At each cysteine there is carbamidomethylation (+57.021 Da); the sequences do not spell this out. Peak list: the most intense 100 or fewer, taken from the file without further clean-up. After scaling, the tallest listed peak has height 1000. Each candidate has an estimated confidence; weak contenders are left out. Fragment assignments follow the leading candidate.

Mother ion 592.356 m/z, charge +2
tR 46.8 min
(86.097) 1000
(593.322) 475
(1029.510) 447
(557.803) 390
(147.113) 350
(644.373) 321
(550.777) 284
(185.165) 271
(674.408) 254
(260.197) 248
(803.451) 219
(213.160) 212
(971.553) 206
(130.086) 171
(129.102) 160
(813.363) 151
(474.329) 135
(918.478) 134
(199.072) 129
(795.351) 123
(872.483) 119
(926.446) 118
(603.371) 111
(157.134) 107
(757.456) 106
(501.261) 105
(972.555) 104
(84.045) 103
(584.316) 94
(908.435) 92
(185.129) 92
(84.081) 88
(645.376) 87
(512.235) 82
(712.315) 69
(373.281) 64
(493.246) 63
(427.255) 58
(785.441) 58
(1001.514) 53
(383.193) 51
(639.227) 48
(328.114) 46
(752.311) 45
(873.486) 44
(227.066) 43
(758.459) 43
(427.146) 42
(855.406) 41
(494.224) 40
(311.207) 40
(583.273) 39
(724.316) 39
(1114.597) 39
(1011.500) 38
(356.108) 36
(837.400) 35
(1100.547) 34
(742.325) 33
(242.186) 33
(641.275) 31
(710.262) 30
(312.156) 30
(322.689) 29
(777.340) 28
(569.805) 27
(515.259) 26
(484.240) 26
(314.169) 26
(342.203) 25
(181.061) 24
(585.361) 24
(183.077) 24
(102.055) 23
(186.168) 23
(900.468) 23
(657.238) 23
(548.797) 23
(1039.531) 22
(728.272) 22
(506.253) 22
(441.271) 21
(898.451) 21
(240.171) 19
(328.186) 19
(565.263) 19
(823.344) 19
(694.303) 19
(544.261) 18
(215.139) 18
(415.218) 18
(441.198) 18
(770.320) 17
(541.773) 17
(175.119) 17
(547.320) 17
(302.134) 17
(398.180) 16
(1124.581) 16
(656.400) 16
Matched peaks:
m/z 175.119: y1
m/z 547.320: y5
m/z 644.373: y6
m/z 322.689: y6++
m/z 757.456: y7
m/z 872.483: y8
m/z 971.553: y9
m/z 213.160: b2
m/z 427.255: b4
m/z 185.165: a2
m/z 314.169: internal VVD
m/z 328.186: internal VDL
m/z 383.193: internal DLPG
m/z 86.097: immonium L/I
m/z 186.168: a2 isotope
m/z 645.376: y6 isotope
m/z 758.459: y7 isotope
m/z 873.486: y8 isotope
m/z 972.555: y9 isotope
Proposed peptide: IVVDLPGTTLR
Probability: 0.99
Modifications: none
Chemical formula: C53H94N14O16
Calculated monoisotopic mass: 1182.6972 Da
Share of listed intensity explained: 30%
Cleavages seen: 6 of 10
From protein: N-acetylmuramoyl-L-alanine amidase (amiA, P73736)
Residues: 59-69

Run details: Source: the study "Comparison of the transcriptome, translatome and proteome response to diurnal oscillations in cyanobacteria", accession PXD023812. Sampled organism(s): Synechocystis sp. PCC 6803 substr. GT-I. The sample: strain: PCC 6803 substrain GT-I; material: cells; medium: BG-11; setting: turbidostat photobioreactor, artificial day-night light regime, 7% CO2. Protease: trypsin. The mass spectrometer used was Q Exactive HF, with HCD as the fragmentation method.